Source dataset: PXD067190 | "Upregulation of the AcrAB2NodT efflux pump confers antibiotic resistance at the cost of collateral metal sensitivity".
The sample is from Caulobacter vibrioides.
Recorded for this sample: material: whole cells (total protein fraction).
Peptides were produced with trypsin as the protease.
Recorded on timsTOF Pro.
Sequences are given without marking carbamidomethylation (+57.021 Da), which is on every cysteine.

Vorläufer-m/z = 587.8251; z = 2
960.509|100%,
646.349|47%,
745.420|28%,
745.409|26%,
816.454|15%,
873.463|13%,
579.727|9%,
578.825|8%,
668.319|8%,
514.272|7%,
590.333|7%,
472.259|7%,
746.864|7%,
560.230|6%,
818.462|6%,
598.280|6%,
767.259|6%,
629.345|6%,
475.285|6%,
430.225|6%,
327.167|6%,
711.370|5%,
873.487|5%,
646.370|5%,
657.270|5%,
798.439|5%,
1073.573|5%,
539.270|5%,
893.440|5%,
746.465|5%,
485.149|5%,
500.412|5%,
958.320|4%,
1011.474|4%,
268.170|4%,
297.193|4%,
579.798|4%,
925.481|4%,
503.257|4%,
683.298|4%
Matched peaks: 475.29: y4, 646.35: y6 +GN, 745.42: y7 +V, 816.45: y8 +A, 960.51: y10 +SG, 430.23: b5, 798.44: y8-H2O
Candidate: TLSGAVGNQSIK - very strong, 99%
Mods: none
Precursor mass error: +0.3 ppm
Explained intensity: 49%
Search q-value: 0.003
Taxon: Caulobacter vibrioides
Termini: one end was not made by the enzyme
Order taken from the database: T1-L2, S3-G4, G7-N8, Q9-K12